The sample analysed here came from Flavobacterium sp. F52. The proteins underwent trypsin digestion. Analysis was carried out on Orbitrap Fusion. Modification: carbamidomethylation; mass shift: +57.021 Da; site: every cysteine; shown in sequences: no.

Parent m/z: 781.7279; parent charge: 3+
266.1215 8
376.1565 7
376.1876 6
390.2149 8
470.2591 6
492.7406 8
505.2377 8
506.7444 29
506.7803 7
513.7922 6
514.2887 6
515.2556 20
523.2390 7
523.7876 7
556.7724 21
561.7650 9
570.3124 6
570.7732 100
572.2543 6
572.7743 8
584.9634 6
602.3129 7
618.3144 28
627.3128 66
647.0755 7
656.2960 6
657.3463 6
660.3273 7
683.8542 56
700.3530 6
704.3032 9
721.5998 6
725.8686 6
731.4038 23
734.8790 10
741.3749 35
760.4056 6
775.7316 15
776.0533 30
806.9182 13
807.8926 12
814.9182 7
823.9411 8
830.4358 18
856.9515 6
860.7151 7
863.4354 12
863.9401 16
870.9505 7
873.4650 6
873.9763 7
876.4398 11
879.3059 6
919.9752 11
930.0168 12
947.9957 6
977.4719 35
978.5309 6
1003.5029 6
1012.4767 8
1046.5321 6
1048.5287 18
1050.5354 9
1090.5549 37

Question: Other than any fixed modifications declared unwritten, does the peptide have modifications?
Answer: No reportable modification.

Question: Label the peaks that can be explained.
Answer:
- y3, 390.2149
- internal QILD, 470.2591
- y4, 505.2377
- b8^2, 506.7444
- b4-NH3, 515.2556
- b9-H2O^2, 561.7650
- b9^2, 570.7732
- y10^2, 602.3129
- y5, 618.3144
- b10^2, 627.3128
- y11-H2O^2, 657.3463
- b11^2, 683.8542
- y12-H2O^2, 725.8686
- y6, 731.4038
- y12^2, 734.8790
- b12^2, 741.3749
- b6, 760.4056
- precursor-H2O^3, 775.7316
- precursor-NH3^3, 776.0533
- b14^2, 863.4354
- b14^2 isotope, 863.9401
- b15^2, 919.9752
- y8, 977.4719
- b8, 1012.4767
- y9, 1090.5549

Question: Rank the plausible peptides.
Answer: FRLDEVDHQILDMLIDNTR
Est. probability: 0.99
Alternative assignments: none close

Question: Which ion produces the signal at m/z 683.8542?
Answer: For m/z 683.8542, the assignment is b11^2: the first 11 residues (FRLDEVDHQIL), charge 2+.

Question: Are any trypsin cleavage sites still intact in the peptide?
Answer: Yes: after R2 (1 in all).

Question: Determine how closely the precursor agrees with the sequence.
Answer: m/z (calc) = 781.7302; error = -3.0 ppm.